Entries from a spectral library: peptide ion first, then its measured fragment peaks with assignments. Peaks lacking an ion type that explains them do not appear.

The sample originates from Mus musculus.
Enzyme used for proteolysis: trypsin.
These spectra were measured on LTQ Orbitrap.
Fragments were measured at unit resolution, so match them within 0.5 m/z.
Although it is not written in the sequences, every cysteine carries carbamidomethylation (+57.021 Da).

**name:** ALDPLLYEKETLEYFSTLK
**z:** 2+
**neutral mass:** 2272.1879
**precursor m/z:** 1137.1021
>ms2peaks
623.40   29 "b6"
786.46   33 "b7"
887.43   34 "y7"
888.56   20 "y7 M+1"
915.56   51 "b8"
916.52   21 "b8 M+1"
987.79   999 "y16++"
1000.57   20 "y8"
1358.77   85 "y11"
1359.86   57 "y11 M+1"
1487.77   64 "y12"
1488.66   23 "y12 M+1"
1515.92   31 "b13"
1650.87   107 "y13"
1651.84   92 "y13 M+1"
1763.93   21 "y14"
Estimated confidence: 99%